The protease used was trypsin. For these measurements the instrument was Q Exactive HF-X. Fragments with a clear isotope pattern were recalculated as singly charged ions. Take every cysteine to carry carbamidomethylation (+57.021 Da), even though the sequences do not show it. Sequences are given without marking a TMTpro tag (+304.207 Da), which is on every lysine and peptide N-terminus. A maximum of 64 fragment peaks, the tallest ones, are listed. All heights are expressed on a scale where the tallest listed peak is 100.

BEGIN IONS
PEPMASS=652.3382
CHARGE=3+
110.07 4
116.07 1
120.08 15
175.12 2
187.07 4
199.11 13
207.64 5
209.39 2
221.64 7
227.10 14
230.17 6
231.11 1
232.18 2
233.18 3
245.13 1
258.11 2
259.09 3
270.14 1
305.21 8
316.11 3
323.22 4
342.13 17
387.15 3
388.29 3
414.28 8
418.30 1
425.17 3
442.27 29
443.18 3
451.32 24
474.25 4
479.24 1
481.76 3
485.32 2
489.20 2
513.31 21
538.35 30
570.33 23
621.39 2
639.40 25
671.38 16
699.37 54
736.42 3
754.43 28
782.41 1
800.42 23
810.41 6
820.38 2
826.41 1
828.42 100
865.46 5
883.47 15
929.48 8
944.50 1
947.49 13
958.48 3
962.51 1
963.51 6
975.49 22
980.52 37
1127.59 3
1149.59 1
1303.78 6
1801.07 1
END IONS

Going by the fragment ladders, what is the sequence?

Precursor m/z = 652.3382, charge = 3+, neutral mass = 1953.993 Da.

With water plus a proton (19.018) as the starting point, the y ladder from the C-terminus reads:
y1 451.32: +432.30 = K(+304.21)
y2 538.35: +87.03 = S
y3 639.40: +101.05 = T
y4 754.43: +115.03 = D
y5 883.47: +129.04 = E
y6 980.52: +97.05 = P
y7 1127.59: +147.07 = F
Gap between the last y ion and the whole peptide (MH+): 827.41 = a gap (residues unknown)

Beginning at a proton (1.007), read the b ions from the N-terminus:
b1 442.27: +441.26 = H with the terminal +304.21
b2 513.31: +71.04 = A
b3 570.33: +57.02 = G
b4 699.37: +129.04 = E
b5 828.42: +129.05 = E
b6 975.49: +147.07 = F

HAGEEFPEDTSK matches; calculated mass 1953.993 Da.

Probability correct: 99%
Labelled peaks: 110.07 is imm H | 120.08 is imm F | 187.07 is int. GE | 199.11 is int. PE-28 | 221.64 is b1^2+ | 227.10 is int. PE | 245.13 is int. FP | 258.11 is int. AGE | 259.09 is int. EE | 305.21 is cleaved tag | 316.11 is int. GEE | 342.13 is int. PED | 387.15 is int. AGEE | 414.28 is a1 | 442.27 is b1 | 443.18 is int. PEDT | 451.32 is y1 | 479.24 is b6-18^2+ | 481.76 is y6-18^2+ | 485.32 is a2 | 489.20 is int. FPED | 513.31 is b2 | 538.35 is y2 | 570.33 is b3 | 621.39 is y3-18 | 639.40 is y3 | 671.38 is a4 | 699.37 is b4 | 736.42 is y4-18 | 754.43 is y4 | 800.42 is a5 | 810.41 is b5-18 | 828.42 is b5 | 865.46 is y5-18 | 883.47 is y5 | 947.49 is a6 | 962.51 is y6-18 | 975.49 is b6 | 980.52 is y6 | 1127.59 is y7